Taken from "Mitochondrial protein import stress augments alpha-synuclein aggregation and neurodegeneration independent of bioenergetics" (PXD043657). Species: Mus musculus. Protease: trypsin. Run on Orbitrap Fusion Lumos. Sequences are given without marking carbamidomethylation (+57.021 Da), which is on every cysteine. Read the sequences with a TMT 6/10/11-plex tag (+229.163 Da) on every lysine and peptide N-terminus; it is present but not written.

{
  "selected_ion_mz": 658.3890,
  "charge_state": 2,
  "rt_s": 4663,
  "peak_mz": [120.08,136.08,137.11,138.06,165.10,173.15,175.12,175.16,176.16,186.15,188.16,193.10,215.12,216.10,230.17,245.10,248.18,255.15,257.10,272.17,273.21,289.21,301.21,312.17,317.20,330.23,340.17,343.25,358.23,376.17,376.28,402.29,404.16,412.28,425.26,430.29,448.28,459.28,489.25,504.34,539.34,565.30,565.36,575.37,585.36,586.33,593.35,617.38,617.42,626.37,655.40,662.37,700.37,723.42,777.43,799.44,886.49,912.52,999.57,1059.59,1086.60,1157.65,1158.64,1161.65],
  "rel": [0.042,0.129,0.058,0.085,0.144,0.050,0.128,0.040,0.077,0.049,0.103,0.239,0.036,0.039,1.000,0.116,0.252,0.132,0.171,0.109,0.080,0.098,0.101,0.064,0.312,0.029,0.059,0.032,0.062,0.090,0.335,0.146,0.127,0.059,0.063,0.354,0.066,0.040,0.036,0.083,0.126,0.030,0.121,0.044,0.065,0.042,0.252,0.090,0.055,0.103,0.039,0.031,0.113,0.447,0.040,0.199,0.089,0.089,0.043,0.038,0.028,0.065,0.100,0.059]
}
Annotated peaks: 376.28 y1 +K, 539.34 y2 +Y, 626.37 y3 +S, 723.42 y4 +P, 886.49 y5 +Y, 999.57 y6 +L, 317.20 b1 +S, 430.29 b2 +L, 593.35 b3 +Y, 777.43 b5 +PS, 412.28 b2-H2O, 289.21 a1, 402.29 a2, 565.36 a3, 136.08 Imm-Y, 230.17 intact tag
Likeliest peptide: SLYPSYK, near certain
Chemical formula: C57[13C]8H100N10[15N]2O16 | Error: +3.4 ppm | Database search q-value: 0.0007 | Protein: Guanine deaminase (Gda, Q9R111) | Protein positions: 253-259 | Protein's organism: Mus musculus | Precursor neutral mass: 1314.763 Da | Order taken from the database: none